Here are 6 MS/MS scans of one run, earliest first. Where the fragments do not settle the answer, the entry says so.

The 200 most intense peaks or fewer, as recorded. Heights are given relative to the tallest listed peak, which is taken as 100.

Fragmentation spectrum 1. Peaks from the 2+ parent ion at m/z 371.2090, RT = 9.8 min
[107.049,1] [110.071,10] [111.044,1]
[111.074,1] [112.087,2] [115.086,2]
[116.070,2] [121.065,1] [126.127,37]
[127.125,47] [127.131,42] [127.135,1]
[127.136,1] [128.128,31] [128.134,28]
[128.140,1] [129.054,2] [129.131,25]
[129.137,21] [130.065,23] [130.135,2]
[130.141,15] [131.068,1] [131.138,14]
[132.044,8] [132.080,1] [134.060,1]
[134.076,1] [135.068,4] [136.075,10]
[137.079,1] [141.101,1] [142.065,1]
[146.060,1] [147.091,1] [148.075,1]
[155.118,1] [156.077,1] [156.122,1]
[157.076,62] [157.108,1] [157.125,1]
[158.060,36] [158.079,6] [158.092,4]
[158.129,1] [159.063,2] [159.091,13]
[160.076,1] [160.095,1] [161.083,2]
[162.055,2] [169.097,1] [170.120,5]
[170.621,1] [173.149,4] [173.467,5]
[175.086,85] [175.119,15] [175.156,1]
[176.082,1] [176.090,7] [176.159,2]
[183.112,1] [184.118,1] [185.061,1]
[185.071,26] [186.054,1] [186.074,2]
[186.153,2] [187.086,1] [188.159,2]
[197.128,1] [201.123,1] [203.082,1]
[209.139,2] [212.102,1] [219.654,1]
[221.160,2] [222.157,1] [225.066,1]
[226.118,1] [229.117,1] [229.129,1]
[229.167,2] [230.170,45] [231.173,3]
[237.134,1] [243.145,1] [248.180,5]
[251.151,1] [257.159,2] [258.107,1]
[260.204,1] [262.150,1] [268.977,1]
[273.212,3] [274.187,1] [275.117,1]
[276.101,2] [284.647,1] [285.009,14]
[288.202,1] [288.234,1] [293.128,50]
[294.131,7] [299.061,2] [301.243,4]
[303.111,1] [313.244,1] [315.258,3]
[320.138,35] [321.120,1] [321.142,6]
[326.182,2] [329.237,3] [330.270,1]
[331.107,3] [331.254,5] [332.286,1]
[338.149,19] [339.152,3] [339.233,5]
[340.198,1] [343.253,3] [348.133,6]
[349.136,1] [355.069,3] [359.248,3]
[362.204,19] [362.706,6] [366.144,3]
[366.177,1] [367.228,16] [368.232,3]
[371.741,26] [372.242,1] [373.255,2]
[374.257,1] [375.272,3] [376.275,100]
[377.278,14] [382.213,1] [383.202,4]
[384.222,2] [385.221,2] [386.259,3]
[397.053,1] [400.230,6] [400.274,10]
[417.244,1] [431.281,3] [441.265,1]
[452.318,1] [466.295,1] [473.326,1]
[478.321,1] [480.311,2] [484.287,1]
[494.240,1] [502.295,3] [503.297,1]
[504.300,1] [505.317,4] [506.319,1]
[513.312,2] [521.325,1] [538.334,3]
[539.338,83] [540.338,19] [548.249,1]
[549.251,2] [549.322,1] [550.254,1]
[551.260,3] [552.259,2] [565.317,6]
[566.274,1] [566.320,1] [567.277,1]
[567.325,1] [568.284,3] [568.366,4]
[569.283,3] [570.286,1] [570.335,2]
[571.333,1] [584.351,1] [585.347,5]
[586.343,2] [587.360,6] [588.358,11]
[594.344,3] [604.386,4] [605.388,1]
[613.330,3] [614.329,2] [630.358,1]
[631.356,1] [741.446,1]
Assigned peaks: -
Likeliest peptide: not identified
Observed mass: 740.403 Da

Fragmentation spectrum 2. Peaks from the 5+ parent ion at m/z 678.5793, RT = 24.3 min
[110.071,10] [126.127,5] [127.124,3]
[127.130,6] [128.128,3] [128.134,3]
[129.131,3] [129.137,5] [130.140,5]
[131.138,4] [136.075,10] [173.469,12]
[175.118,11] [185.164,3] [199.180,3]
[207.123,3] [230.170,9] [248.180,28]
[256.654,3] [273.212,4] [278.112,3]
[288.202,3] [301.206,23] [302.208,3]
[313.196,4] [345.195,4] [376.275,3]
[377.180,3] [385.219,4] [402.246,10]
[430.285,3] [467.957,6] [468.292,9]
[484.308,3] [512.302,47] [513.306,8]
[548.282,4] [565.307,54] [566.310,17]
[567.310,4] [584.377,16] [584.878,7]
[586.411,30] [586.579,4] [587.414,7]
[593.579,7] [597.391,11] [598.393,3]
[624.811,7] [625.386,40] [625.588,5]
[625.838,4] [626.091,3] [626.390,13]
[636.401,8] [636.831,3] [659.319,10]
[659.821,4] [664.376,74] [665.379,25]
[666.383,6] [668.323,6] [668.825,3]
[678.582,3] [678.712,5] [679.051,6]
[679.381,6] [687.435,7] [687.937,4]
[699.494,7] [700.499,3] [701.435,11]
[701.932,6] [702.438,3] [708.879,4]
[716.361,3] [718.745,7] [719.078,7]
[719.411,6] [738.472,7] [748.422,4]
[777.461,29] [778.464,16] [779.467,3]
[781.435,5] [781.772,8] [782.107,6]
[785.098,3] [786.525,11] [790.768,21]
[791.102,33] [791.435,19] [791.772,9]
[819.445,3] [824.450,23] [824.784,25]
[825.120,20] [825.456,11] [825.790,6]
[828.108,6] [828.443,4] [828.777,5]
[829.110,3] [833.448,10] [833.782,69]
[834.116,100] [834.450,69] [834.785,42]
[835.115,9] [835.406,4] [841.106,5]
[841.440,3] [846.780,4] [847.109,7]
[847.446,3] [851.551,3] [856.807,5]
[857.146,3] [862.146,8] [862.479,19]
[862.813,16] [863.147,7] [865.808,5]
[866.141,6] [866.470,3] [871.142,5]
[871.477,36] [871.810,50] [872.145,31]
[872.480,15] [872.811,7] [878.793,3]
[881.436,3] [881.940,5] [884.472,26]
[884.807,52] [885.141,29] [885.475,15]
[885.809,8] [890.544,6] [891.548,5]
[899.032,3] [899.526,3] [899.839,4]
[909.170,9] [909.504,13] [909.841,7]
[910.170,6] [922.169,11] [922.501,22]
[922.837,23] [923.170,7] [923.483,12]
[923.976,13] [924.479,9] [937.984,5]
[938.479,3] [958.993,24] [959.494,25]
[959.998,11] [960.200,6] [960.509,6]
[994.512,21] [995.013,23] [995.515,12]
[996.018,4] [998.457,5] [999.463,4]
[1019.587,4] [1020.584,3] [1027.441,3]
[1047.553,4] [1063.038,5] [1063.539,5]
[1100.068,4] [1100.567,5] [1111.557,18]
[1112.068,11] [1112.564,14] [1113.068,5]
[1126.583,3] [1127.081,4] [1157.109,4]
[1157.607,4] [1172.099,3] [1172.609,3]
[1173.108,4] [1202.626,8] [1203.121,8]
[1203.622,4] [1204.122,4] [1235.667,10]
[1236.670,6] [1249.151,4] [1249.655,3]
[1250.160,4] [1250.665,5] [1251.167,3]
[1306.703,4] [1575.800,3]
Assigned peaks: -
Likeliest peptide: unknown
Observed mass: 3387.860 Da

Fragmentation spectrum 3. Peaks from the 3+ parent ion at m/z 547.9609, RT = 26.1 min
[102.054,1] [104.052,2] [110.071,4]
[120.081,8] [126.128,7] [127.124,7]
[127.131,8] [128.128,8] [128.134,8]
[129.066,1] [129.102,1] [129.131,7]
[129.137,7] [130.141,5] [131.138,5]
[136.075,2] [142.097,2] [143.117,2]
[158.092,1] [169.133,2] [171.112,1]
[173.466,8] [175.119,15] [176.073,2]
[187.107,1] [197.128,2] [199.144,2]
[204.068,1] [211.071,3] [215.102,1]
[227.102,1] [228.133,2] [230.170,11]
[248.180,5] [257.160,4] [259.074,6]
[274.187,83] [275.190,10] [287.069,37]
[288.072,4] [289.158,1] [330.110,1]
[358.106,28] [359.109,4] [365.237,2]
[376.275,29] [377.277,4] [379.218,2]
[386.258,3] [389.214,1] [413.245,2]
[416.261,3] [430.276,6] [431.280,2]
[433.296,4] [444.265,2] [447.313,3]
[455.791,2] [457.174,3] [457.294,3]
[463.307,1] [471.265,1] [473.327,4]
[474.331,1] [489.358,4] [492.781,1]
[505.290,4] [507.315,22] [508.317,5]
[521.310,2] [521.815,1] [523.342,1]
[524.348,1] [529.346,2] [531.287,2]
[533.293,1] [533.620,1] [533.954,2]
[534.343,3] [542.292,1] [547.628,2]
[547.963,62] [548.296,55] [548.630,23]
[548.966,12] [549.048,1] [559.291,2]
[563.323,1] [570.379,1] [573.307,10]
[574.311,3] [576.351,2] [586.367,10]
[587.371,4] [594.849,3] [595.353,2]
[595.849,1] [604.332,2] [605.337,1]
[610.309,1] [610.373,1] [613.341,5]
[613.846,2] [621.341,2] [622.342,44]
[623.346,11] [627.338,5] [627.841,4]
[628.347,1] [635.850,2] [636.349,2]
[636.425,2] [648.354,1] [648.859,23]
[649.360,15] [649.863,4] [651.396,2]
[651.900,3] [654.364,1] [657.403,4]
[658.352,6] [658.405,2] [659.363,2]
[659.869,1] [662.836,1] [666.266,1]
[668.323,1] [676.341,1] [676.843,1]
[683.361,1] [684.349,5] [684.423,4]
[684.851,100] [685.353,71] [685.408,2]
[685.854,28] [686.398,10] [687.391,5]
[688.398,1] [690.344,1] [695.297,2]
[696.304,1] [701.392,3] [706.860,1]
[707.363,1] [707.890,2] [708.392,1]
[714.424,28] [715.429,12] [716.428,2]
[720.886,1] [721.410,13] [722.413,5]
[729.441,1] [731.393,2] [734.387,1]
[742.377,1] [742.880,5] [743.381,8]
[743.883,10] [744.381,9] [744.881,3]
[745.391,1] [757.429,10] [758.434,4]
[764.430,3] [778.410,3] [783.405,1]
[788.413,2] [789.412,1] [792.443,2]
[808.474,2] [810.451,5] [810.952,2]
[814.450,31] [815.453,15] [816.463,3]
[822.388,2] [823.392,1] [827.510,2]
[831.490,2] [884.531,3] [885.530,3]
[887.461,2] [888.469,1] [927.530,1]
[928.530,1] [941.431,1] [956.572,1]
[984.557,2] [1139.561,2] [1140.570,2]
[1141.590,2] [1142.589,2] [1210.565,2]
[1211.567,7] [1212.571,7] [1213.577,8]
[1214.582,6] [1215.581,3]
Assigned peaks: -
Likeliest peptide: unassigned
Observed mass: 1640.861 Da

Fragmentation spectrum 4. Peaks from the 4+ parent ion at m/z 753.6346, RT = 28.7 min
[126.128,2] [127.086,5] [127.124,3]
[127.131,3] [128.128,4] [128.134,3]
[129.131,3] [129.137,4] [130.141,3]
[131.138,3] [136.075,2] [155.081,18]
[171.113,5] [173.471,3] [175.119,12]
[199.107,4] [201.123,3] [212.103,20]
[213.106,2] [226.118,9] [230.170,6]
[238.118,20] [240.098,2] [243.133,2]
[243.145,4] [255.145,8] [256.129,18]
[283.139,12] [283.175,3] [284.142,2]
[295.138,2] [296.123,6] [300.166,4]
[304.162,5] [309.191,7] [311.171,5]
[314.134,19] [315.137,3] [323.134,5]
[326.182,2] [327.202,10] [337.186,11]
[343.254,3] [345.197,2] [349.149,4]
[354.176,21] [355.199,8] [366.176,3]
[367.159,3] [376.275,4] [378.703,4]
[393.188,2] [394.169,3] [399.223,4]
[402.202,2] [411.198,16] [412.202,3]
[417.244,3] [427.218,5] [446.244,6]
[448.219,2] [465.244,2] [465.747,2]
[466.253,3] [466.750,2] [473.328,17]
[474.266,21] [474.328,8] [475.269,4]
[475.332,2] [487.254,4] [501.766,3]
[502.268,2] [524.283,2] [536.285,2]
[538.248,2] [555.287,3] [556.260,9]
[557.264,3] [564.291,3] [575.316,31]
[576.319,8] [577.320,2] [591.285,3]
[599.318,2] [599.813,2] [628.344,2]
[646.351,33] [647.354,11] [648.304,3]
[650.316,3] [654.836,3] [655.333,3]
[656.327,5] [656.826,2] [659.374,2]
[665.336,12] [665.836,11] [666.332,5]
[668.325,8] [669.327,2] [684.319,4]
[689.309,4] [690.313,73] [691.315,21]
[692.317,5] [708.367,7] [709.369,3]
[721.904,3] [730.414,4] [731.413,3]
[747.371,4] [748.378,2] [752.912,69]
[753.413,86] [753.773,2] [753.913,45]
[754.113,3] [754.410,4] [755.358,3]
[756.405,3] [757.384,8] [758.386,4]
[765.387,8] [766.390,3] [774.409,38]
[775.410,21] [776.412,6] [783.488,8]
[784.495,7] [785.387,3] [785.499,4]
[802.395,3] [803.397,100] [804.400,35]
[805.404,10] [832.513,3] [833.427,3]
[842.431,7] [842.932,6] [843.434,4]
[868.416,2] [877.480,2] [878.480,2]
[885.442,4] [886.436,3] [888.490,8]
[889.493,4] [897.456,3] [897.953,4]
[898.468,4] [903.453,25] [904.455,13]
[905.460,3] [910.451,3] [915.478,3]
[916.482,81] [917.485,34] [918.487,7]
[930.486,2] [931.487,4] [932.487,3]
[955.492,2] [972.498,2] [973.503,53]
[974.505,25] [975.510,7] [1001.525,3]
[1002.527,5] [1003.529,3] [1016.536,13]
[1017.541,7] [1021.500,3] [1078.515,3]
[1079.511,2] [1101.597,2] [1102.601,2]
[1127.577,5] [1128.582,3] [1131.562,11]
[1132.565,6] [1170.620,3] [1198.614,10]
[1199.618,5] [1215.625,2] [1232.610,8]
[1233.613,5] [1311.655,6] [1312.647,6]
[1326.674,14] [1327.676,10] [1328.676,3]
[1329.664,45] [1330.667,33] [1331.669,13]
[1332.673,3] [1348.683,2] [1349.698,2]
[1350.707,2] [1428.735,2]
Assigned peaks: -
Likeliest peptide: no confident match
Observed mass: 3010.509 Da

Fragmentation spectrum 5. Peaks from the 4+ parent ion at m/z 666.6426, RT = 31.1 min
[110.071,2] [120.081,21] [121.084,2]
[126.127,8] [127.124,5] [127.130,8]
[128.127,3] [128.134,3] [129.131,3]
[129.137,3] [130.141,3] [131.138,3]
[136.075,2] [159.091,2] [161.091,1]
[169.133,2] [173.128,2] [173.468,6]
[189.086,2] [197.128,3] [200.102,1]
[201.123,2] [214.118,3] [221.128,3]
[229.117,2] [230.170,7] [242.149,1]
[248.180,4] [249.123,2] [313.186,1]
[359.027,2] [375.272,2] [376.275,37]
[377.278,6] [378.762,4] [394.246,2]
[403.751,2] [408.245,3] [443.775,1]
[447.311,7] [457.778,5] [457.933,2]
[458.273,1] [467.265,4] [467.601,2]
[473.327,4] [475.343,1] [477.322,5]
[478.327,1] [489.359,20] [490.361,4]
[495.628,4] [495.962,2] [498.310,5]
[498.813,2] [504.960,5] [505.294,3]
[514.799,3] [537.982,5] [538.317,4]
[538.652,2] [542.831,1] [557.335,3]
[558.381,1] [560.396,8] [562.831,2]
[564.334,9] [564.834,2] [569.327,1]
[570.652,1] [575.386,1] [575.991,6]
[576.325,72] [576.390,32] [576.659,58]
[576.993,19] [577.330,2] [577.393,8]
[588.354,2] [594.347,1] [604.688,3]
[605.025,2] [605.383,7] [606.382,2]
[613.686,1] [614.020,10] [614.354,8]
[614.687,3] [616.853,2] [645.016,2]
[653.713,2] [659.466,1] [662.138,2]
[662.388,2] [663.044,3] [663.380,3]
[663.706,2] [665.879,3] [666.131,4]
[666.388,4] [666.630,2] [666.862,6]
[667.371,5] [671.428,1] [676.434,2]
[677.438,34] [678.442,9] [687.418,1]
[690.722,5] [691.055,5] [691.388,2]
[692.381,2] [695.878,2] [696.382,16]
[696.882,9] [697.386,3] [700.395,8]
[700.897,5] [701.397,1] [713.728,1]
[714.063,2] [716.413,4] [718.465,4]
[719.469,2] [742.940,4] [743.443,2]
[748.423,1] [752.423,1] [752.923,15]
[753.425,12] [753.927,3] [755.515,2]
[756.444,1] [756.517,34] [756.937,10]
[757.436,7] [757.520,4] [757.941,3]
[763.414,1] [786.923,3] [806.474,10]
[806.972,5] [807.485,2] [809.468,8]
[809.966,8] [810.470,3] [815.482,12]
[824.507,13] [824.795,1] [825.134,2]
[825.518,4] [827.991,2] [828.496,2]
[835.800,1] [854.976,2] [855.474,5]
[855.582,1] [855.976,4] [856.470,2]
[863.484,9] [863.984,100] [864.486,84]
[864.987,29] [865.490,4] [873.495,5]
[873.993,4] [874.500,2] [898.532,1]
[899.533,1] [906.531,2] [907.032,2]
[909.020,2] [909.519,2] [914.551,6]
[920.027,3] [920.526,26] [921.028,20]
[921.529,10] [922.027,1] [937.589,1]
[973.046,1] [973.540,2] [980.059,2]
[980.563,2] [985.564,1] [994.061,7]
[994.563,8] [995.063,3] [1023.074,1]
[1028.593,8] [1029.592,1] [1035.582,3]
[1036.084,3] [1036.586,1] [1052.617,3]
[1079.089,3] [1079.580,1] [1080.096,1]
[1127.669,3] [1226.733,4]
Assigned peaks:
376.275 → y1
489.359 → y2
576.390 → y3
677.438 → y4
824.507 → y5
937.589 → y6
1052.617 → y7
498.310 → b4^2
562.831 → b5^2
700.395 → b7^2
467.265 → b7^3
756.937 → b8^2
504.960 → b8^3
806.474 → b9^2
537.982 → b9^3
863.984 → b10^2
576.325 → b10^3
920.526 → b11^2
614.020 → b11^3
994.061 → b12^2
663.044 → b12^3
558.381 → y3-H2O
403.751 → y5-H2O^2
1035.582 → y7-NH3
748.423 → b8-NH3^2
854.976 → b10-H2O^2
855.474 → b10-NH3^2
1079.089 → b14-H2O^2
662.138 → prec-H2O^4
662.388 → prec-NH3^4
161.091 → internal TS-CO
173.128 → internal SL-CO
189.086 → internal TS
201.123 → internal SL
221.128 → internal FT-CO
229.117 → internal DI
242.149 → internal QL
249.123 → internal FT
110.071 → imm(H)
120.081 → imm(F)
230.170 → whole tag
126.127 → reporter ion
127.124 → reporter ion
127.130 → reporter ion
128.127 → reporter ion
128.134 → reporter ion
129.131 → reporter ion
129.137 → reporter ion
130.141 → reporter ion
131.138 → reporter ion
121.084 → imm(F) iso1
377.278 → y1 iso1
467.601 → b7^3 iso1
490.361 → y2 iso1
498.813 → b4^2 iso1
505.294 → b8^3 iso1
538.317 → b9^3 iso1
538.652 → b9^3 iso2
576.659 → b10^3 iso1
576.993 → b10^3 iso2
577.330 → b10^3 iso3
614.354 → b11^3 iso1
614.687 → b11^3 iso2
663.380 → b12^3 iso1
678.442 → y4 iso1
700.897 → b7^2 iso1
701.397 → b7^2 iso2
757.436 → b8^2 iso1
757.941 → b8^2 iso2
806.972 → b9^2 iso1
855.976 → b10-NH3^2 iso1
856.470 → b10-NH3^2 iso2
864.486 → b10^2 iso1
864.987 → b10^2 iso2
865.490 → b10^2 iso3
921.028 → b11^2 iso1
921.529 → b11^2 iso2
922.027 → b11^2 iso3
994.563 → b12^2 iso1
995.063 → b12^2 iso2
1036.586 → y7-NH3 iso1
Likeliest peptide: [+229.1629]-HRK[+229.1629]DEFQLVDIFTSLK[+229.1629], secure, 98%
Elemental formula: C114[13C]12H202N27[15N]3O32
Precursor error: -0.1 ppm
Cleavages seen: 11 of 15
Observed mass: 2662.541 Da

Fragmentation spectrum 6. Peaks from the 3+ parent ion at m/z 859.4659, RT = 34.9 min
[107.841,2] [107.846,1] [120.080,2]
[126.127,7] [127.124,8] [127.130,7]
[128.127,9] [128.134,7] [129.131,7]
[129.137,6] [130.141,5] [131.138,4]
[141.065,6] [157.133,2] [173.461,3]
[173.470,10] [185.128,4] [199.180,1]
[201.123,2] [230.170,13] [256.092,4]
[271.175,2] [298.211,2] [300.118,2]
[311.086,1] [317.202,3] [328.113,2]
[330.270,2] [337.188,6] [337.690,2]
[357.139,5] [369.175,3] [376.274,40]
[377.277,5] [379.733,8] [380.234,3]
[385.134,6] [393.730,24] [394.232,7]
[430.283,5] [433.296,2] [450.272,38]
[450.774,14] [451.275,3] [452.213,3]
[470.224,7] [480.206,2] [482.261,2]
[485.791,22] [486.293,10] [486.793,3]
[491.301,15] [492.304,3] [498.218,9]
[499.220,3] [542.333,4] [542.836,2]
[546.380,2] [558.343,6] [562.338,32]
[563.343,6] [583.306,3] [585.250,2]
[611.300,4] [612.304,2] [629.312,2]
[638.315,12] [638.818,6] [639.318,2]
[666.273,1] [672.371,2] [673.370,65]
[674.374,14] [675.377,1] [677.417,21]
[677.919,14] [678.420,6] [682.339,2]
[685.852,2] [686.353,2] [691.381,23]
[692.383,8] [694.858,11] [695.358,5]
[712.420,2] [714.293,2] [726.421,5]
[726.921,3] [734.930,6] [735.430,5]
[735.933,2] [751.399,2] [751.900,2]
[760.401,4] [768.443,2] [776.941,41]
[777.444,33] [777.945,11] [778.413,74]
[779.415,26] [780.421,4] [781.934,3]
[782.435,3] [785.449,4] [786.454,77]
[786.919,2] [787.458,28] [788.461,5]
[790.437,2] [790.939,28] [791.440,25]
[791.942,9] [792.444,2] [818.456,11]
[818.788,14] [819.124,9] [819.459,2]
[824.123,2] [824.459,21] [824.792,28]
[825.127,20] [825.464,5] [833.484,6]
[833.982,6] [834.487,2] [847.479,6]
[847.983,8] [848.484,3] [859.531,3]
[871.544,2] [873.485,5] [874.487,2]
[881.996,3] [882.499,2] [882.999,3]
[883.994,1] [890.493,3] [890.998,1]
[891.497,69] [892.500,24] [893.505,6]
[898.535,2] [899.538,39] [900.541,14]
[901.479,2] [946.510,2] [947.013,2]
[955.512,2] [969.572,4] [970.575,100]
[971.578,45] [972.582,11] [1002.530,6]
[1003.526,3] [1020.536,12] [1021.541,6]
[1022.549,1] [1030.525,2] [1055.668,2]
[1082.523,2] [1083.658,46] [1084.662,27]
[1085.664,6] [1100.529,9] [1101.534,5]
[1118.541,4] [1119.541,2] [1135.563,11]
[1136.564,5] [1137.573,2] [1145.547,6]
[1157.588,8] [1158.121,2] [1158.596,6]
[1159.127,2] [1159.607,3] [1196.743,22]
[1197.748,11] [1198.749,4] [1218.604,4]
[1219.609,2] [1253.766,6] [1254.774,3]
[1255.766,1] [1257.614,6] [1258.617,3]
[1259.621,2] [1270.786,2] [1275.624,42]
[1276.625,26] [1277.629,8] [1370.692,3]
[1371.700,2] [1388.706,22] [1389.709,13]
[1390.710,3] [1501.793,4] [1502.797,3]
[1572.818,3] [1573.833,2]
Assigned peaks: -
Likeliest peptide: no peptide assigned
Observed mass: 2575.376 Da

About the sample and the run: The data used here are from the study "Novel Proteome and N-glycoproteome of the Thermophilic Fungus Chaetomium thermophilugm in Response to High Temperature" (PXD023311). Sample source (organism): Thermochaetoides thermophila. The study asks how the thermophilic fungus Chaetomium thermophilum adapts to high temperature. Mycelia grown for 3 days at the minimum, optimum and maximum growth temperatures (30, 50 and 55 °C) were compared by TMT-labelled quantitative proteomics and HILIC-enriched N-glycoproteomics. Experimental condition: strain: CGMCC 3.17990; material: mycelium; medium: CCM medium; time: 3 days growth; temperature: 30, 50 and 55 °C mixed in one TMT set; fraction: 3. The proteins had been digested by trypsin. Setup: Q Exactive Plus, HCD.